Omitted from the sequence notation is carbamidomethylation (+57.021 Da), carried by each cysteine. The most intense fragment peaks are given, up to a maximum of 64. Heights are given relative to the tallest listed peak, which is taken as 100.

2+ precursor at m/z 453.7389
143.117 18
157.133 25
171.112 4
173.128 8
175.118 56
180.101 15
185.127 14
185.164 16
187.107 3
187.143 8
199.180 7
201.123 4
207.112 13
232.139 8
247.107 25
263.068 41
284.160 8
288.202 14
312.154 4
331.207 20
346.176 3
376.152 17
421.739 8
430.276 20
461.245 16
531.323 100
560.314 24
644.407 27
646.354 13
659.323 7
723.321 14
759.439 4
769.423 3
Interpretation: M(ox)DITVVGR, confident
Modifications: oxidation on M1
Calculated monoisotopic mass: 905.4641 Da
Precursor error: -0.9 ppm
Precursor neutral mass: 905.463 Da
Stretches of unproven order: none
Assignments:
143.117 18 n/a
157.133 25 n/a
171.112 4 n/a
173.128 8 internal TV-CO
175.118 56 y1
180.101 15 n/a
185.127 14 n/a
185.164 16 n/a
187.107 3 n/a
187.143 8 n/a
199.180 7 n/a
201.123 4 internal TV
207.112 13 n/a
232.139 8 y2
247.107 25 n/a
263.068 41 b2
284.160 8 n/a
288.202 14 n/a
312.154 4 b3-CH4SO
331.207 20 y3
346.176 3 n/a
376.152 17 b3
421.739 8 precursor-CH4SO 2+
430.276 20 y4
461.245 16 n/a
531.323 100 y5
560.314 24 n/a
644.407 27 y6
646.354 13 n/a
659.323 7 n/a
723.321 14 n/a
759.439 4 y7
769.423 3 n/a

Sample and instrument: Sample details: organism: Homo sapiens; material: dental calculus (ancient). The proteins had been digested by trypsin. What were the spectra measured on? Q Exactive HF.